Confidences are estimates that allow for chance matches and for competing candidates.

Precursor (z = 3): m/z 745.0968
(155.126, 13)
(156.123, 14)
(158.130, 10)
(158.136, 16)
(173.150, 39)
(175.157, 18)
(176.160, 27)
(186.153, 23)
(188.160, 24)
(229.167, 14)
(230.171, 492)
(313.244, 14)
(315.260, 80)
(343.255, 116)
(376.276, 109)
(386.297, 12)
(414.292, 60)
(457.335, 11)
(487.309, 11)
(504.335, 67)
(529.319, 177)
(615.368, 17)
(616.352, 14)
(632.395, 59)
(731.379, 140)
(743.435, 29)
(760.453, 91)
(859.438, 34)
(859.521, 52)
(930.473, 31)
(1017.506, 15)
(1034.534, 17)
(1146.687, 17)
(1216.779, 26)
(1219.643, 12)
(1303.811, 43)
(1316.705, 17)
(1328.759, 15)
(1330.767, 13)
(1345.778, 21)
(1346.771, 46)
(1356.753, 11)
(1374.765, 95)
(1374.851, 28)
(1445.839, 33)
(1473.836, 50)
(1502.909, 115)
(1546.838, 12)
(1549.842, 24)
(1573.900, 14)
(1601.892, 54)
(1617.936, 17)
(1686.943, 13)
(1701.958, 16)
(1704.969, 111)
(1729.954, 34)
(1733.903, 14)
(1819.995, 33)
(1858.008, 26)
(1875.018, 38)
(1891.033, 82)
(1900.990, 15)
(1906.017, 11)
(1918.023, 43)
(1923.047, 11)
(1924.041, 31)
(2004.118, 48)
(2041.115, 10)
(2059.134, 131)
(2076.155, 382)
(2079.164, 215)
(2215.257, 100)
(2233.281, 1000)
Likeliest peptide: [+229.1629]-LADSDQASK[+229.1629]VQQQK[+229.1629], 99%
Elemental formula: C87[13C]12H168N23[15N]3O31
Share of listed intensity explained: 70%
Backbone bonds with an ion: 13 of 13
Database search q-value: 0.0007
Protein: Nuclear mitotic apparatus protein 1 (NUMA1, Q14980)
Neutral mass: 2232.269 Da
Peak assignments:
230.171 tag ion
315.260 a1
343.255 b1
376.276 y1
386.297 a2
414.292 b2
487.309 y2-NH3
504.335 y2
529.319 b3
615.368 y3-NH3
616.352 b4
632.395 y3
731.379 b5
760.453 y4
859.438 b6
859.521 y5
930.473 b7
1017.506 b8
1216.779 y6
1303.811 y7
1346.771 a9
1356.753 b9-H2O
1374.765 b9
1374.851 y8
1445.839 a10
1473.836 b10
1502.909 y9
1573.900 a11
1601.892 b11
1617.936 y10
1686.943 y11-H2O
1701.958 a12
1704.969 y11
1729.954 b12
1819.995 y12
1858.008 b13
1891.033 y13
2233.281 precursor

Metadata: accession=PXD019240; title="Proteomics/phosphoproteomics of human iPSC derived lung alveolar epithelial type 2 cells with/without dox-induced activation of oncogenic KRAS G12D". Source species: Homo sapiens. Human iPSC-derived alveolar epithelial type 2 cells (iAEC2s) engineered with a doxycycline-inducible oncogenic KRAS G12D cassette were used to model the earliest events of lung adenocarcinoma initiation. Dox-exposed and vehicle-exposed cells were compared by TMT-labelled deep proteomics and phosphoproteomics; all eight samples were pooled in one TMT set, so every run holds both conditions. enzyme=trypsin. These spectra were measured on Q Exactive HF-X. Fragment peaks have been charge-reduced to 1+ wherever their charge could be determined.